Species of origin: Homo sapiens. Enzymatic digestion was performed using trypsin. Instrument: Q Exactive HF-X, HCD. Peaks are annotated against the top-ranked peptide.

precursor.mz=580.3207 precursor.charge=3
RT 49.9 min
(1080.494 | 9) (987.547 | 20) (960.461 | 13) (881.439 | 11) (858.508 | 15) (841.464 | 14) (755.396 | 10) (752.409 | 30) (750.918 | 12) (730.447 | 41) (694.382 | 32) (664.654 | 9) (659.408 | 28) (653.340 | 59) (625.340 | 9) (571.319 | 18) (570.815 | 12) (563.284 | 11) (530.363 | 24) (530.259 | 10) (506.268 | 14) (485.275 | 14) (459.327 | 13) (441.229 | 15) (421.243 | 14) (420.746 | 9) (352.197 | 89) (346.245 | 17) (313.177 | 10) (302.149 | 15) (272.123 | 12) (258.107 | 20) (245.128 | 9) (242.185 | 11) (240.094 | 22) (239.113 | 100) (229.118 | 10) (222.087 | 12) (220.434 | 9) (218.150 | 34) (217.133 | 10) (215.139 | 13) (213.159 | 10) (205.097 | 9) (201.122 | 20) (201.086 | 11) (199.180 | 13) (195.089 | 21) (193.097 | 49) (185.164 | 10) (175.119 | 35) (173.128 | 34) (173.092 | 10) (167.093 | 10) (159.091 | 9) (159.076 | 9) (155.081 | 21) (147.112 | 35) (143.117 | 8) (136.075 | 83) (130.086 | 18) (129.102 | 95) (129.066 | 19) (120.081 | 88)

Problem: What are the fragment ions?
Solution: y1 +K (147.112), y2 +A (218.150), y3 +K (346.245), y4 +L (459.327), y5 +A (530.363), y6 +E (659.408), y7 +A (730.447), y8 +Q (858.508), y9 +E (987.547), y13^2+ (694.382), y14^2+ +L (750.918), b2 +TH (239.113), b3 +L (352.197), b5 +PG (506.268), b6 +F (653.340), b7 +V (752.409), b8^2+ +E (441.229), y1-H2O (129.102), y1-NH3 (130.086), y2-NH3 (201.122), y8-H2O^2+ (420.746), y8-NH3^2+ (421.243), y9-H2O^2+ (485.275), internal PG (155.081), internal AE-CO (173.092), internal AE (201.086), internal GF (205.097), internal VE (229.118), internal LK (242.185), internal EQ (258.107), internal AEA (272.123), internal PGF (302.149), internal PGFVE (530.259), imm. F (120.081)

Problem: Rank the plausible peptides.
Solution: THLPGFVEQAEALKAK [firm]

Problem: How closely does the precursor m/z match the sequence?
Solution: The deviation from the calculated m/z of 580.3211 is -0.6 ppm.